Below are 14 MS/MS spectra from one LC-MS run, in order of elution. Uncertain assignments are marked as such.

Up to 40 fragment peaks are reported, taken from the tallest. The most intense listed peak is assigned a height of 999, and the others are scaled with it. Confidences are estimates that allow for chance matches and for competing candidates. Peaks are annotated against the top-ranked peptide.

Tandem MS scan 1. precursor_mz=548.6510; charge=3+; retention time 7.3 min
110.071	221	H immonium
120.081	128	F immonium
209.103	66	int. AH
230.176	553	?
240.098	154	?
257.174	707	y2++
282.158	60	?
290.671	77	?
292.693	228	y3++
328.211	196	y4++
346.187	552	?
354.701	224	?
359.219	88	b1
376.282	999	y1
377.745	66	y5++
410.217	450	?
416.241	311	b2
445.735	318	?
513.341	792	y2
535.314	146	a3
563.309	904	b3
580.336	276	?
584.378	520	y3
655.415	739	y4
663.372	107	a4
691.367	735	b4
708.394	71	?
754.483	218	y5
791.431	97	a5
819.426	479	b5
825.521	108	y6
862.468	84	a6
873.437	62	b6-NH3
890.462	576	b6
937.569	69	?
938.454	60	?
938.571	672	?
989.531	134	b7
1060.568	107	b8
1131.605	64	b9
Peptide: [TMT6plex]-EGFQQAVAAHK[TMT6plex]
Probability: 0.99
Other possibilities: -

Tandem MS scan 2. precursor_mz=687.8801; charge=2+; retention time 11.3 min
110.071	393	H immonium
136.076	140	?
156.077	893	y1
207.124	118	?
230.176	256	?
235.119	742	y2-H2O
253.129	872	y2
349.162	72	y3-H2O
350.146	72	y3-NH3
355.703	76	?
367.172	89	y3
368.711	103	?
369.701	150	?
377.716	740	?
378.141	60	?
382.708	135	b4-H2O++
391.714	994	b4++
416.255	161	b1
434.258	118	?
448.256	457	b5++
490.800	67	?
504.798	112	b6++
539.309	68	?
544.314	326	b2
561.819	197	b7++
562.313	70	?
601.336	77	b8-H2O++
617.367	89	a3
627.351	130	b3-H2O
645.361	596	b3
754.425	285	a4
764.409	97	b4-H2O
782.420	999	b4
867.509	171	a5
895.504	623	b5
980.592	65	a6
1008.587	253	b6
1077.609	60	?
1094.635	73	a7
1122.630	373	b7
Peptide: [TMT6plex]-WQTHLINPH
Probability: 0.99
Other possibilities: -

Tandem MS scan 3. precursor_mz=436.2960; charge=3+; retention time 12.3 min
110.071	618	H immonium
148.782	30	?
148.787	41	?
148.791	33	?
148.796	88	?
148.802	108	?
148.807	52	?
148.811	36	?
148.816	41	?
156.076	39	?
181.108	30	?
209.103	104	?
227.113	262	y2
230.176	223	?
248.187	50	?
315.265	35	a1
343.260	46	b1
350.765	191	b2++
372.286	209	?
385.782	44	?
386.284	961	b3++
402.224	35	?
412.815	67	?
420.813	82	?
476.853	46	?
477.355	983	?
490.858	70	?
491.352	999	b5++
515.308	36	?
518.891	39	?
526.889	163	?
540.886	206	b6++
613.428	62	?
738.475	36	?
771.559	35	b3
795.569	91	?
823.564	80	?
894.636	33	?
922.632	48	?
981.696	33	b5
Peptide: [TMT6plex]-IK[TMT6plex]APIVHA
Probability: 0.90
Other possibilities: -

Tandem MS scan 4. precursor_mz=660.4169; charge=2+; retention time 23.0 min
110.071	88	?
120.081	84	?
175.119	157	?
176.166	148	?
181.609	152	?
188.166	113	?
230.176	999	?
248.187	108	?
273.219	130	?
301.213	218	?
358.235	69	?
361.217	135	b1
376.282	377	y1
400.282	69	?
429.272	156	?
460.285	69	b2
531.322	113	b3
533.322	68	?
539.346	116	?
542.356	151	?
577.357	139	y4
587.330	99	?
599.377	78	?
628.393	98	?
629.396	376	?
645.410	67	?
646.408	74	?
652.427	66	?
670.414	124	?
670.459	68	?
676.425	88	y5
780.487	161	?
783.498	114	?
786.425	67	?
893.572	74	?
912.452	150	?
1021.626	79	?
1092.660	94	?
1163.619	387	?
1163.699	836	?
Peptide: [TMT6plex]-MVAIVGGSK[TMT6plex]
Probability: 0.90
Other possibilities: -

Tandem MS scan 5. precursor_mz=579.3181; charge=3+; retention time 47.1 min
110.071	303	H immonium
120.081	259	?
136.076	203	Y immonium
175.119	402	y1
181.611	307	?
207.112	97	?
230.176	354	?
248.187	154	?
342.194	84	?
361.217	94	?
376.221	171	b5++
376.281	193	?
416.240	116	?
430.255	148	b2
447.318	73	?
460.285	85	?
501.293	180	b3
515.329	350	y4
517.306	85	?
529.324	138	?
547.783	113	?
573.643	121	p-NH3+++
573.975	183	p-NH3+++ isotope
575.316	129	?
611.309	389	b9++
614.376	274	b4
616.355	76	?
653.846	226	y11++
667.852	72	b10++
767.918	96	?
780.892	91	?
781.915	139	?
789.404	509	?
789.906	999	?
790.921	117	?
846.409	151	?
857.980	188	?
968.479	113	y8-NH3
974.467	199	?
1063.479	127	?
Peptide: [TMT6plex]-AEAIHYIGDLVQR with a sodium ion in place of a proton (+21.982 Da) (unlocalised)
Probability: 0.90
Other possibilities: -

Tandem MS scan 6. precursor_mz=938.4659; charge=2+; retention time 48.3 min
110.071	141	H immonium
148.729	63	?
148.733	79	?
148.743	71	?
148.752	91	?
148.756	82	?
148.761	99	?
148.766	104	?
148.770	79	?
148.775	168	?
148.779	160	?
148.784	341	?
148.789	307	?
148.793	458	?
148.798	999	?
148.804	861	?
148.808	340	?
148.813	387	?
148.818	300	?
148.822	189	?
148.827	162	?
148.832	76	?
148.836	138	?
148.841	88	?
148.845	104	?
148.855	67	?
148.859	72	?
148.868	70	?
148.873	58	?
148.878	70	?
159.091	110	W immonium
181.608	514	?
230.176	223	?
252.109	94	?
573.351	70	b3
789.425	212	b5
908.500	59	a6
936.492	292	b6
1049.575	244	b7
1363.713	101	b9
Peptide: [TMT6plex]-ITESEFLWQHNQD
Probability: 0.60
Other possibilities: another sequence or form (confidence 0.40)

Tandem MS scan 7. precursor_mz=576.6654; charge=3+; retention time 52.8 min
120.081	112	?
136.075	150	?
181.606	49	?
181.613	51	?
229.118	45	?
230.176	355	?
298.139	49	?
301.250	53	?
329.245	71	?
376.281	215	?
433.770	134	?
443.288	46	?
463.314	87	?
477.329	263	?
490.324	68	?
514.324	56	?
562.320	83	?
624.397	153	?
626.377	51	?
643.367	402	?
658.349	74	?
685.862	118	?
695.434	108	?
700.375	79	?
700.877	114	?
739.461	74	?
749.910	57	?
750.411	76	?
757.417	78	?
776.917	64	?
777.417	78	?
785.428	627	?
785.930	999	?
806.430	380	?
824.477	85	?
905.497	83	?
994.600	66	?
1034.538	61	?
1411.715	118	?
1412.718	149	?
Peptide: unknown

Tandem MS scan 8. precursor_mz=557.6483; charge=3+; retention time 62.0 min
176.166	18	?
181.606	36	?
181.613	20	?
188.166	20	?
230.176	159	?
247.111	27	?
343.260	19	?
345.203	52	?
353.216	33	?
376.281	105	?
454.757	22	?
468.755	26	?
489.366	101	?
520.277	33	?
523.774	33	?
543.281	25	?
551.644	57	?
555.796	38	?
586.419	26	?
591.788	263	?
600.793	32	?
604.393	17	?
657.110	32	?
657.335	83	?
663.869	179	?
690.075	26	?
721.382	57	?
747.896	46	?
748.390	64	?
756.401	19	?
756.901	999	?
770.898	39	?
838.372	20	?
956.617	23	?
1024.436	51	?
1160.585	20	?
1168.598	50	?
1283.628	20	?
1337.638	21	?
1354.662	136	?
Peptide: no reliable match

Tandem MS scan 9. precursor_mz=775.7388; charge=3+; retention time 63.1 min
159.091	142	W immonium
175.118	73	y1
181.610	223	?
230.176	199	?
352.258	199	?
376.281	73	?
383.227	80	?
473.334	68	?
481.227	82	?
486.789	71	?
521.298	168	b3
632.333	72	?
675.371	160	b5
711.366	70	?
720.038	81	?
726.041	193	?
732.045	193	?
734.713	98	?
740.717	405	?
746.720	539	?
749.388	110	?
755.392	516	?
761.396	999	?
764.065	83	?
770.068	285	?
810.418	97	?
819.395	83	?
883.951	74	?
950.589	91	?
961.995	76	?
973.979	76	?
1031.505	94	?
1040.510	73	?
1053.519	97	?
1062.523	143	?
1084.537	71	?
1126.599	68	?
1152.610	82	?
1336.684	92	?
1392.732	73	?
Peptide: [TMT6plex]-GAYPGWQPDANSPVMHLVR isolated at M+1
Probability: 0.40
Other possibilities: another sequence or form (confidence 0.60)

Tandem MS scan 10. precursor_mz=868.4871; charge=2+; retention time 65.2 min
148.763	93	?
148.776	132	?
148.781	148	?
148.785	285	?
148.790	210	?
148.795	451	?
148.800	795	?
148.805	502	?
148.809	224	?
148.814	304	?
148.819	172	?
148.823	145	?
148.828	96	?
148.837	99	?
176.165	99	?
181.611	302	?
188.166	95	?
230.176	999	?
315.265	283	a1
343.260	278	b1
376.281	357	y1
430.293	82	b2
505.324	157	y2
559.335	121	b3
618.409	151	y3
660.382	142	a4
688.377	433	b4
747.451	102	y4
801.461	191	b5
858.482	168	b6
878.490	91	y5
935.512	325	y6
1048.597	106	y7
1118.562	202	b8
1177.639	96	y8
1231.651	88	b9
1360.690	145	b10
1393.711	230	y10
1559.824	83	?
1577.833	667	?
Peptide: [TMT6plex]-ISEEIGMELEK[TMT6plex]
Probability: 0.99
Other possibilities: -

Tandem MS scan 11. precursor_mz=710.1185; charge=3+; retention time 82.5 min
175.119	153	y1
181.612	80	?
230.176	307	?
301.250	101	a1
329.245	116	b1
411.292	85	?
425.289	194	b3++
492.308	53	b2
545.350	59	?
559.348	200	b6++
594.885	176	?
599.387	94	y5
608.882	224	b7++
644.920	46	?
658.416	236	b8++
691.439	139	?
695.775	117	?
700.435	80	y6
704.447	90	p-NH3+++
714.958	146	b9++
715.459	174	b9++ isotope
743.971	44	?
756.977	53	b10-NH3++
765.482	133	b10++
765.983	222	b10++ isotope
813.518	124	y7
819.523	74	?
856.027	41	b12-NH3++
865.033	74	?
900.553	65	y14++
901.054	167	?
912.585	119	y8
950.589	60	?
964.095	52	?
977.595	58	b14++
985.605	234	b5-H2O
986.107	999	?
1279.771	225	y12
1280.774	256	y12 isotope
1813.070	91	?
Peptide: [TMT6plex]-VYK[TMT6plex]PGNVVLTPTILR
Probability: 0.99
Other possibilities: -

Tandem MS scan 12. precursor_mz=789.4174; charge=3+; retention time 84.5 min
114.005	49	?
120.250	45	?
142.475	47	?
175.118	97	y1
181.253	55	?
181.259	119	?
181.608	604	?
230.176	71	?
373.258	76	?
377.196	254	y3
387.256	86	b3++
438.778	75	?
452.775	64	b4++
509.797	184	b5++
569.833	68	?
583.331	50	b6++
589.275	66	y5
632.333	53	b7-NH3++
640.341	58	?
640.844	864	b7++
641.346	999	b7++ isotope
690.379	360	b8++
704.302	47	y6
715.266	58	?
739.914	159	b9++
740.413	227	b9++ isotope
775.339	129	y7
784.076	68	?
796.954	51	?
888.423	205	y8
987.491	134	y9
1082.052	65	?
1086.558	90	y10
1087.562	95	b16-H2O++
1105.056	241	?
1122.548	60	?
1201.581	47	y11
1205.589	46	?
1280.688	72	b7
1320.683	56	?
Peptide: [TMT6plex]-K[TMT6plex]GEMNFDVVIAS[Formyl]PDAMR
Probability: 0.90
Other possibilities: -

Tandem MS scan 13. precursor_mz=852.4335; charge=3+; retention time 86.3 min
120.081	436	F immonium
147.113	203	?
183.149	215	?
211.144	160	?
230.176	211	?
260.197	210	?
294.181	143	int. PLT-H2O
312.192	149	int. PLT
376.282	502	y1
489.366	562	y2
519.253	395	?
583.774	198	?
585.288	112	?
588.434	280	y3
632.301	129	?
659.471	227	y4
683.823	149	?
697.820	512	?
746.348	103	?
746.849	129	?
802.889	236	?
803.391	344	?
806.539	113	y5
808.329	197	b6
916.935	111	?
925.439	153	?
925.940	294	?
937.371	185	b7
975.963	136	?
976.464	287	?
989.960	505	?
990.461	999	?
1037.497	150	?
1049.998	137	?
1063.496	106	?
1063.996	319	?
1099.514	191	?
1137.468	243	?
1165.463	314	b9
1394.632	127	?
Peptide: EMFREDEPMPLTSGEFAVLK[TMT6plex]
Probability: 0.90
Other possibilities: -

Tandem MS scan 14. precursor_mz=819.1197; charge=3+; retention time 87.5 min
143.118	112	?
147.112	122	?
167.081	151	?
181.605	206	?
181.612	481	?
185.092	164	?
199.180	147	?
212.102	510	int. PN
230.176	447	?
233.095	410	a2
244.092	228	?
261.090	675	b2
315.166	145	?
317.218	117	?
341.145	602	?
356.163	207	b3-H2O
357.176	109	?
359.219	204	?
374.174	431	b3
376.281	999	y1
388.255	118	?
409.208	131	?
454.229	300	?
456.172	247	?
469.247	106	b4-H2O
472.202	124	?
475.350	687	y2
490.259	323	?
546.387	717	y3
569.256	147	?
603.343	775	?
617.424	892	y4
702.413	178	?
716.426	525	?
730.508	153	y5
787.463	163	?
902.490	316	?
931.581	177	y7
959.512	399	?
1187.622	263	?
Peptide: EMLIADGIDPNELLNSLAAVK[TMT6plex]
Probability: 0.90
Other possibilities: -

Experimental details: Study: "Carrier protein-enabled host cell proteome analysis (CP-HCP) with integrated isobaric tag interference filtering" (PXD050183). The sample is from Escherichia coli. Sample details: strain: DH5-alpha; material: cell lysate digest; medium: LB broth. Proteins were proteolysed with trypsin. The mass spectrometer used was Orbitrap Fusion, with HCD as the fragmentation method.